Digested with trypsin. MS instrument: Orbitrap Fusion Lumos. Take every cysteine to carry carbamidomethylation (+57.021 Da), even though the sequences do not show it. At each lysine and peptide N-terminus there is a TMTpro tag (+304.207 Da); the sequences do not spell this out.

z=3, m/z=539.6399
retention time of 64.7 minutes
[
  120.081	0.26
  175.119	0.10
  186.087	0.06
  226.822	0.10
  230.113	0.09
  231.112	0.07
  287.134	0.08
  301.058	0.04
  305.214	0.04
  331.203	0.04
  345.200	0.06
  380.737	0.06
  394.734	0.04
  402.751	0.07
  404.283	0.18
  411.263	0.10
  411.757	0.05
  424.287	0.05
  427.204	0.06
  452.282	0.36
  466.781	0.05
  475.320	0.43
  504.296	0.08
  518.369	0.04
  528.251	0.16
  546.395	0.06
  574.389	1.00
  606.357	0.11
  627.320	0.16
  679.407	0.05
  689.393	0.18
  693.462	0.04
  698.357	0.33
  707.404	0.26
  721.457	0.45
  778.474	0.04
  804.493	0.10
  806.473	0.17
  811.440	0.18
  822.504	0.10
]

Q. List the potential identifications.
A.
1. FPGTVIAVTHDR [99%]

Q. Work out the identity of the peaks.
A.
| m/z | ion |
|---|---|
| 120.081 | imm F |
| 175.119 | y1 |
| 305.214 | whole tag |
| 424.287 | a1 |
| 427.204 | y3 |
| 452.282 | b1 |
| 528.251 | y4 |
| 606.357 | b3 |
| 627.320 | y5 |
| 679.407 | a4 |
| 689.393 | b4-18 |
| 698.357 | y6 |
| 707.404 | b4 |
| 778.474 | a5 |
| 806.473 | b5 |
| 811.440 | y7 |

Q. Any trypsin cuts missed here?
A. None.

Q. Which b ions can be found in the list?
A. b1, b3, b4 and b5.

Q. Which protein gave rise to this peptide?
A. Energy-dependent translational throttle protein EttA (ettA, Q6MNC7), residues 212 to 223.